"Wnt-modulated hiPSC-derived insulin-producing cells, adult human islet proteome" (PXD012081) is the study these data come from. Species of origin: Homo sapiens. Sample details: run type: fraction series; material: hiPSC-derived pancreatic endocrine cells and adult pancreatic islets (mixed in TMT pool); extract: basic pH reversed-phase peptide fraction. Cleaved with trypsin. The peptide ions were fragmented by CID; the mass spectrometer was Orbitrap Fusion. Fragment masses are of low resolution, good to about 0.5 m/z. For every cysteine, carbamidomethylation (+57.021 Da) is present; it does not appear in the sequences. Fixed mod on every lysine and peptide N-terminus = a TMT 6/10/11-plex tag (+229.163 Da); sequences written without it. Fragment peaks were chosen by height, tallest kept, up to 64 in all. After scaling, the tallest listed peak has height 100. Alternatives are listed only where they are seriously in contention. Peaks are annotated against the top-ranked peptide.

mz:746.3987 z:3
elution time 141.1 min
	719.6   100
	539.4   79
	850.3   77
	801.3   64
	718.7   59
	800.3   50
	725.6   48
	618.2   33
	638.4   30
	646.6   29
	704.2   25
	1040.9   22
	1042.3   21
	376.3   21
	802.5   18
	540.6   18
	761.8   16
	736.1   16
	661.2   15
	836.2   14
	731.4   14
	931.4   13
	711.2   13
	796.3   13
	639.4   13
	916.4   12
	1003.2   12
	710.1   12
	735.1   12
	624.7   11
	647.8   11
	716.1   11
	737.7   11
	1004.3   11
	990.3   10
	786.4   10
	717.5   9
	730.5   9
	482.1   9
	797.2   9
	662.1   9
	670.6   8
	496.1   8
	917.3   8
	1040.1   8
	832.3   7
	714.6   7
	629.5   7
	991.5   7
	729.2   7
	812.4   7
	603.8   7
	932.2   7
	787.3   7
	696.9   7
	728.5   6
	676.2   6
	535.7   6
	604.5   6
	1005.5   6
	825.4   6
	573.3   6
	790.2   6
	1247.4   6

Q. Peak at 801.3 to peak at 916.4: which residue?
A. Taking the difference yields 115.1, in agreement with aspartate (D), residue mass 115.0.

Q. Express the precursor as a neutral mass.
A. Computed: 2236.174 Da. Method: (m/z − 1.00728) × 3.

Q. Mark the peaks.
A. y1 at 376.3, y2 at 539.4, y3 at 638.4, y4 at 801.3, y5 at 916.4, y8++ at 624.7, y11++ at 796.3, b3 at 646.6, b6++ at 496.1, b8++ at 618.2, b10++ at 718.7, b11++ at 800.3, b12++ at 850.3, b13++ at 931.4, b3-NH3 at 629.5, b4-H2O at 725.6, b10-H2O++ at 710.1, y2 isotope at 540.6, y3 isotope at 639.4, y4 isotope at 802.5, y5 isotope at 917.3

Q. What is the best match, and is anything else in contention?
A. RFIPCSPFSDYVYK
Probability: 99%
Not ruled out: none in contention

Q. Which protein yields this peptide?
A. Dihydropyrimidinase-related protein 3 (DPYSL3, Q14195), residues 467 to 480.

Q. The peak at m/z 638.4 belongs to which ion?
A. The signal at m/z 638.4 is annotated y3: the last 3 residues (VYK), charge 1+.

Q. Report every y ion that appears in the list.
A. y1, y2, y3, y4, y5, y8 and y11.